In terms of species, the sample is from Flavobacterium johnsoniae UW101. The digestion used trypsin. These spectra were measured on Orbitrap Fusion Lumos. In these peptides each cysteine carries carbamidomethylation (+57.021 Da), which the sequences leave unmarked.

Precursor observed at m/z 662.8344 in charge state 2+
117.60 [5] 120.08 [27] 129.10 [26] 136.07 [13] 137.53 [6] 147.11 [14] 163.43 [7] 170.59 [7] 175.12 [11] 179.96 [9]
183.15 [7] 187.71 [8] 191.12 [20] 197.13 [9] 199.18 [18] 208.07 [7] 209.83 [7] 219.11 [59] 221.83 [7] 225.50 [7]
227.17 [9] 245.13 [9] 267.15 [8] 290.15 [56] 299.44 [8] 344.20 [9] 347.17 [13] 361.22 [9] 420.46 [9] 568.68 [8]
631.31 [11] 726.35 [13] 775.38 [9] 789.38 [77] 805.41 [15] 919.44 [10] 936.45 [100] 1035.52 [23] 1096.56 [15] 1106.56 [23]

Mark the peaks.
936.45 (y8); 789.38 (y7); 219.11 (b2); 290.15 (b3); 120.08 (immonium F); 1035.52 (y9); 1106.56 (y10); 191.12 (a2); 631.31 (y5); 175.12 (y1)

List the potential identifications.
1) FAAVFGTQAQER | almost certain